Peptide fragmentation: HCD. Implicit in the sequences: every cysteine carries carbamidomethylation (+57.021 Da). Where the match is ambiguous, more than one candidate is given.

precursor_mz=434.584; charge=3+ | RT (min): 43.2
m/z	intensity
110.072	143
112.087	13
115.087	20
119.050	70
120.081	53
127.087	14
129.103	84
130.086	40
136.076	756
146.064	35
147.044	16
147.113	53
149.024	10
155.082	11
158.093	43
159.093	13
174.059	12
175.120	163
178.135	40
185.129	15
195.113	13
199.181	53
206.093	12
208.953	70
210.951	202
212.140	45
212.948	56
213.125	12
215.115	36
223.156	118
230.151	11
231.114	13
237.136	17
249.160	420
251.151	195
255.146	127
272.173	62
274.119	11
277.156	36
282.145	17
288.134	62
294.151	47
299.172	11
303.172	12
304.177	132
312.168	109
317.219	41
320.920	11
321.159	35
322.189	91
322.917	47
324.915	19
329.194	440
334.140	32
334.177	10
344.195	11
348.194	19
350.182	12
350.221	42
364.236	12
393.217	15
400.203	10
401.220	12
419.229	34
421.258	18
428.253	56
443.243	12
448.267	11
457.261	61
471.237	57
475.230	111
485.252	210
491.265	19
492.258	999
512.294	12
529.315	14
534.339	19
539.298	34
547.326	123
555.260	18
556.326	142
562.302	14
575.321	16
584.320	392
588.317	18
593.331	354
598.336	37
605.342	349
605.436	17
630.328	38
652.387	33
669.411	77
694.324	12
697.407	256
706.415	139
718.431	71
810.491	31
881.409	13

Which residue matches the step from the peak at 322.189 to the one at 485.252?
The interval measures 163.063 and matches tyrosine (Y), residue mass 163.063.

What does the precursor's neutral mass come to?
Take the m/z, subtract 1.00728, multiply what remains by 3, and you get 1300.730 Da.

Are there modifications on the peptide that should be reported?
No, none to report.

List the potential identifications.
HIAYVLLYGPR
P(correct): 99%
Alternatives: none found

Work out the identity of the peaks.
{"175.120": "y1", "272.173": "y2", "329.194": "y3", "492.258": "y4", "605.342": "y5", "303.172": "y5++", "718.431": "y6", "251.151": "b2", "322.189": "b3", "485.252": "b4", "584.320": "b5", "697.407": "b6", "810.491": "b7", "158.093": "y1-NH3", "255.146": "y2-NH3", "312.168": "y3-NH3", "475.230": "y4-NH3", "588.317": "y5-NH3", "304.177": "b3-H2O", "223.156": "a2", "457.261": "a4", "556.326": "a5", "669.411": "a6", "127.087": "internal GP-CO", "155.082": "internal GP", "185.129": "internal IA", "249.160": "internal LY-CO", "277.156": "internal LY", "334.177": "internal AYV", "348.194": "internal IAY", "110.072": "Imm-H", "112.087": "Imm-R-NH3", "136.076": "Imm-Y"}

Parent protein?
Ubiquitin carboxyl-terminal hydrolase 14 (USP14, P54578), residues 473 to 483.